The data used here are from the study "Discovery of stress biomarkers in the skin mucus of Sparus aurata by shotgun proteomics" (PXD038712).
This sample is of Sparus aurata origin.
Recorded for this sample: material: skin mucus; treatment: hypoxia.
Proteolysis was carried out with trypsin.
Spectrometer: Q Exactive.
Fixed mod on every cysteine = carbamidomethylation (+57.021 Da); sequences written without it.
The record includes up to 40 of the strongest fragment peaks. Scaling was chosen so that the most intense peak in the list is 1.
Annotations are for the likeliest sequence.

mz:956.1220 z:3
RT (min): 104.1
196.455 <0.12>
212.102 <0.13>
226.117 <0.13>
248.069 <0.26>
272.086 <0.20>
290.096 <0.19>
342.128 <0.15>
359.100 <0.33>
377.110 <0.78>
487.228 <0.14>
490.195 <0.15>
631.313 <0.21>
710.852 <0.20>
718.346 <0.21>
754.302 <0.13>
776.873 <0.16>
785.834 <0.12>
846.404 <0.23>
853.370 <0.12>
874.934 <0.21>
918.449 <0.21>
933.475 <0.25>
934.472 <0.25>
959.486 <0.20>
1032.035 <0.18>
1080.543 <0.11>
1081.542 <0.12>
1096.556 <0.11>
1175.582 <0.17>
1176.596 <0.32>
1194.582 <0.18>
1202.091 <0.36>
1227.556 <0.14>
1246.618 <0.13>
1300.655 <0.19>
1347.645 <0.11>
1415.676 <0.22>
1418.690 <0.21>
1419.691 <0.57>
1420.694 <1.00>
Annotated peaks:
y6: 631.313
y7 +S: 718.346
y8 +Q: 846.404
y9 +L: 959.486
y13: 1300.655
y14 +N[Deamidated]: 1415.676
y15^2 +H: 776.873
y17^2 +PV: 874.934
y18^2 +S: 918.449
y23^2: 1202.091
b3 +SSD: 290.096
b3-H2O: 272.086
int PDE: 342.128
Candidate sequences: {"SSDSSPDELLSPVHN[Deamidated]GNGILQSPNTGSR": "probable"}
PTMs: deamidation on N15
Elemental formula: C117H188N36O48
Monoisotopic mass: 2865.3377 Da
Explained intensity: 30%
Cleavages seen: 11 of 27
Species: Sparus aurata
Observed mass: 2865.344 Da